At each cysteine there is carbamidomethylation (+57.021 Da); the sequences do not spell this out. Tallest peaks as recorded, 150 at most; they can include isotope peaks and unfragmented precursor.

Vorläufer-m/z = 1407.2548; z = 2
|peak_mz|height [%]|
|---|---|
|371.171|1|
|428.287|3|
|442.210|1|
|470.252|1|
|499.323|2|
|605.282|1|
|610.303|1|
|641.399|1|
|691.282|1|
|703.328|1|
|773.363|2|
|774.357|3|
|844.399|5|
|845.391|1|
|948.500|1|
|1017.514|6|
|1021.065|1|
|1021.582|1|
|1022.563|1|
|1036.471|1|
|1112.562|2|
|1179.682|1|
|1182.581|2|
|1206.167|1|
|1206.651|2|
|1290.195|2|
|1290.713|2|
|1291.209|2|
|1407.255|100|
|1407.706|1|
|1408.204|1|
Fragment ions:
y4	428.287
y5	499.323
y7	641.399
y13	1179.682
y24++	1021.065
y28++	1206.167
y30++	1290.195
b8	773.363
b9	844.399
prec++	1407.255
int APMA	371.171
int PMAAA	442.210
Potential peptides:
1. YAPAPMAAAPAAAPVAAAAPVAEAAAAAPALK (prob. 0.90)
Molecular formula: C128H205N33O36S
Theoretical neutral mass: 2812.4946 Da
Matched intensity: 81%
Backbone bonds with an ion: 8 of 31
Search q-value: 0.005
Protein match: Biotin carboxyl carrier protein of acetyl-CoA carboxylase (ID616_03215, A0ABD7BEA7)
Residues: 45-76
Neutral mass: 2812.495 Da
Specificity: one end was not made by the enzyme
Stretches of unproven order: Y1-A2, P3-A4, P5-A8, P10-A19, P20-A25, P29-K32

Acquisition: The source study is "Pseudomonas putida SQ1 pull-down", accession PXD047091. Species: Pseudomonas putida. Recorded for this sample: strain: SQ1; material: cell lysate; medium: sulfoquinovose; extract: streptavidin pull-down, on-bead digest. For digestion, trypsin was used. MS instrument: Bruker Daltonics timsTOF series.